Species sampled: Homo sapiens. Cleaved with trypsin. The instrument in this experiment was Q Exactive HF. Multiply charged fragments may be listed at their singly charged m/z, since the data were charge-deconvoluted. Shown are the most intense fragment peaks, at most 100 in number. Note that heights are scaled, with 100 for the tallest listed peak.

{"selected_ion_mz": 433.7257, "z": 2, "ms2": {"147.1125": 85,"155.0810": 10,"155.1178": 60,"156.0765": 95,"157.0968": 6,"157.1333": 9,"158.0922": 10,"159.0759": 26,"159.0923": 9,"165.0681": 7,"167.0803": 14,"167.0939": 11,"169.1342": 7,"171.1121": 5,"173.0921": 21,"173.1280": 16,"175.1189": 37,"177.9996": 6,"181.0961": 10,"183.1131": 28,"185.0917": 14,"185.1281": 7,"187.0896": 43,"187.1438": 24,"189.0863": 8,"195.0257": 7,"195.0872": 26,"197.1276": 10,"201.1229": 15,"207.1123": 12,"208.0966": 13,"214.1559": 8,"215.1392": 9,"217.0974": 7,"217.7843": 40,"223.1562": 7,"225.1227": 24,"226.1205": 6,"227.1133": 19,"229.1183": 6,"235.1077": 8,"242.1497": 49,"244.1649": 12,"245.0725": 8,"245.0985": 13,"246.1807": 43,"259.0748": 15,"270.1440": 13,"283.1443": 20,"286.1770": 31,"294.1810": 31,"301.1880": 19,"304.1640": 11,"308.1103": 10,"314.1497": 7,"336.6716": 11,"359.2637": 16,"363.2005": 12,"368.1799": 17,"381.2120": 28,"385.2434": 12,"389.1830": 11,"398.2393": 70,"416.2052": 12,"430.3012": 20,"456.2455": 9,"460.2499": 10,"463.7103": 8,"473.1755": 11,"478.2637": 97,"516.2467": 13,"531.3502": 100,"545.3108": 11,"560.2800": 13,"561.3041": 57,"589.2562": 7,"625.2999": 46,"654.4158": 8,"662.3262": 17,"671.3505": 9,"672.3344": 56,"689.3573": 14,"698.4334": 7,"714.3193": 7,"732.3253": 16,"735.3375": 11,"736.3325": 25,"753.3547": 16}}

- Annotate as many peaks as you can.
  y1 +K 147.1125, y2 +F 294.1810, y3 +S 381.2120, y4 +P 478.2637, y5 +M[+15.9949] 625.2999, y6 +Q 753.3547, b2 +LQ 242.1497, b3 +M[+15.9949] 389.1830, y3-H2O 363.2005, y4-H2O 460.2499, y5-CH4SO 561.3041, y6-CH4SO 689.3573, y6-NH3 736.3325, y6-H2O^2+ 368.1799, b2-NH3 225.1227, a2 214.1559

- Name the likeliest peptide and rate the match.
  1) LQM[+15.9949]PSFK | secure

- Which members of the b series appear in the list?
  b2 and b3.